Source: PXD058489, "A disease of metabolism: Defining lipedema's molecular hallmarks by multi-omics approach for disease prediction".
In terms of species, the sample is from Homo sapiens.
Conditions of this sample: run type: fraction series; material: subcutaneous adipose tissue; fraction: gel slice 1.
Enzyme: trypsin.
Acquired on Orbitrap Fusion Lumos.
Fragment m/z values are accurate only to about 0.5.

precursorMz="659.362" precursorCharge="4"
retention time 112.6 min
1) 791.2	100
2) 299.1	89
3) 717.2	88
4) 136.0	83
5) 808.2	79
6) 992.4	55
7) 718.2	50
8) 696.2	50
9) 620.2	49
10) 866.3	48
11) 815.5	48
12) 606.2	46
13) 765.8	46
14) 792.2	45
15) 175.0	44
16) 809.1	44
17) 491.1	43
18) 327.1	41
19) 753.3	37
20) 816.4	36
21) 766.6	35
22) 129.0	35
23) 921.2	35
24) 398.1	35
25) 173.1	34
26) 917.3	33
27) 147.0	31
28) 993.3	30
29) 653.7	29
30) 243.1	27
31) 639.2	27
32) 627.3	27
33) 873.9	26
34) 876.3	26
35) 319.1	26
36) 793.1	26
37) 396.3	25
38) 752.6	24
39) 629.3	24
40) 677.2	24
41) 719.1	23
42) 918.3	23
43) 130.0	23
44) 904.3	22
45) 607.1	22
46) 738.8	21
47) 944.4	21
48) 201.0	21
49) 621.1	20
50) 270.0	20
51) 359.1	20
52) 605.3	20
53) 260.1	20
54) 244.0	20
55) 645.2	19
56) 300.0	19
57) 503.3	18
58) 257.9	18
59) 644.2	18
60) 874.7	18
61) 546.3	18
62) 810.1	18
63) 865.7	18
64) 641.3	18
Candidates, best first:
* FFRPENITVSSRPSVEQLSSLIK (very high)
Elemental formula: C118H192N32O36; Monoisotopic mass: 2633.4177 Da; Bond coverage: 8 of 22; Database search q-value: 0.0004; From protein: Trafficking protein particle complex subunit 8 (TRAPPC8, Q9Y2L5); Residues: 1289-1311; Taxon: Homo sapiens; Neutral mass: 2633.419 Da
Interpreted peaks: 147.0 y1, 260.1 y2, 917.3 y8, 765.8 y14^2, 815.5 y15^2, 866.3 y16^2, 677.2 b5, 791.2 b6, 396.3 b6^2, 904.3 b7, 503.3 b8^2, 129.0 y1-H2O, 243.1 y2-NH3, 792.2 b6 M+1, 918.3 y8 M+1